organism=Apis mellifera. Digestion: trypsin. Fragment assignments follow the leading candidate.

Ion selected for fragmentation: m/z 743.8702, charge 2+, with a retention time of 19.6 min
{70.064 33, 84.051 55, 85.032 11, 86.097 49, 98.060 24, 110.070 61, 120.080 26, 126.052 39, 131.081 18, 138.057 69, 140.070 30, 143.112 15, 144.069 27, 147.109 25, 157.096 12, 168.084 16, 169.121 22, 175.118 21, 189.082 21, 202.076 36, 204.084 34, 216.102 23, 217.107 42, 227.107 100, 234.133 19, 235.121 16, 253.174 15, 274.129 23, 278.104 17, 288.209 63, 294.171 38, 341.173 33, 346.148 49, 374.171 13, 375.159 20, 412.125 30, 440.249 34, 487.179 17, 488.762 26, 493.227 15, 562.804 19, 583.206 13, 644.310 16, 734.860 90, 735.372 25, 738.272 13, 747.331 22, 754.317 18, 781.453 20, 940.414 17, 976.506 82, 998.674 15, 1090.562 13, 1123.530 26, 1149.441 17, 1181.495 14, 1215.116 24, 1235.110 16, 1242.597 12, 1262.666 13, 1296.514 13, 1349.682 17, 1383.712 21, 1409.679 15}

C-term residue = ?
Residue: arginine (R).

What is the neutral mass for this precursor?
Take the m/z, subtract 1.00728, multiply what remains by 2, and you get 1485.726 Da.

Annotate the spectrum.
175.118 is y(1) | 288.209 is y(2) | 440.249 is y(7)^2 | 976.506 is y(8) | 488.762 is y(8)^2 | 1349.682 is y(11) | 235.121 is b(2) | 217.107 is b(2)-H2O | 346.148 is b(3)-H2O | 493.227 is b(4)-H2O | 1181.495 is b(10)-H2O | 734.860 is precursor-H2O^2 | 735.372 is precursor-NH3^2 | 374.171 is internal PEF | 70.064 is P immonium | 86.097 is L/I immonium | 110.070 is H immonium | 120.080 is F immonium

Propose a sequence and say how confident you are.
{"HPEFPYIDAEIR": "99%"}

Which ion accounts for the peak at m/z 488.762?
The peak at m/z 488.762 comes from y(8)^2, that is, the last 8 residues (PYIDAEIR), charge 2+.

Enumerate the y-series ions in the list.
y1, y2, y7, y8 and y11.

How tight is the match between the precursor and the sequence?
Using the theoretical m/z of 743.8699, one obtains an error of +0.4 ppm.

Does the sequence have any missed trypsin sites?
No.